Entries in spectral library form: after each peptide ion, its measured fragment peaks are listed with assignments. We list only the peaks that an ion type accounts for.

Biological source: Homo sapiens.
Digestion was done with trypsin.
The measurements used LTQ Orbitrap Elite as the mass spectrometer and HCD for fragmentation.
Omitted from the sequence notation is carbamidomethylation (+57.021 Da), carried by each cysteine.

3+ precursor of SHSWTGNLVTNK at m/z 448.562
129.102	51	y1-18
130.085	13	y1-17
147.113	26	y1
172.072	22	internal GN
183.113	6	internal VT-18
197.103	8	a2
201.122	4	internal VT
216.098	10	internal TN
225.098	56	b2
231.140	6	y4^2+
243.143	5	y2-18
244.129	16	y2-17
261.155	42	y2
273.118	9	internal TGN
274.118	5	internal SW
294.117	14	b3-18
312.129	28	b3
319.637	6	b6-18^2+
344.189	5	y3-18
345.174	10	y3-17
362.203	100	y3
443.259	7	y4-18
461.272	65	y4
480.195	12	b4-18
498.207	8	b4
574.352	19	y5
581.245	12	b5-18
599.254	10	b5
638.267	11	b6-18
656.279	18	b6
688.399	8	y6
728.385	6	y7-17
742.326	8	a7
752.311	8	b7-18
770.320	38	b7
866.375	4	b8-17
883.397	7	b8
Match confidence: high, 99%